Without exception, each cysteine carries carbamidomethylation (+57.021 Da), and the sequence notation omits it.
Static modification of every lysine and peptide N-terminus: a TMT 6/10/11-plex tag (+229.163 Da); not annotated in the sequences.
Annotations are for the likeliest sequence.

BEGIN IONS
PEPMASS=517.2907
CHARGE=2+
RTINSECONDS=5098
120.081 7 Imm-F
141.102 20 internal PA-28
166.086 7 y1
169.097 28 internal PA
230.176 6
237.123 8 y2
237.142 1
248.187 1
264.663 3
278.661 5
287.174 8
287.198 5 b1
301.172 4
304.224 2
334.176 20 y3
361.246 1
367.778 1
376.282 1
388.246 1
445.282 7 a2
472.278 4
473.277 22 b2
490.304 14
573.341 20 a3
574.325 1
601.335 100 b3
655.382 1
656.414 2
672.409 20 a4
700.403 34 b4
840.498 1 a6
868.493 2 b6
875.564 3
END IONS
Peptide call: GWQVPAF (confidence 0.95)
Explained intensity: 84%
Bonds covered: 6 of 6
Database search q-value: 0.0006
Order not shown by the fragments: none

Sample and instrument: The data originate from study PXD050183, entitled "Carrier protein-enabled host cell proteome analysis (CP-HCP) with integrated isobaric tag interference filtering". The biological material was derived from Escherichia coli. Conditions of this sample: strain: DH5-alpha; material: cell lysate digest; medium: LB broth. For digestion, trypsin was used. Instrument: Orbitrap Fusion; fragmentation: HCD.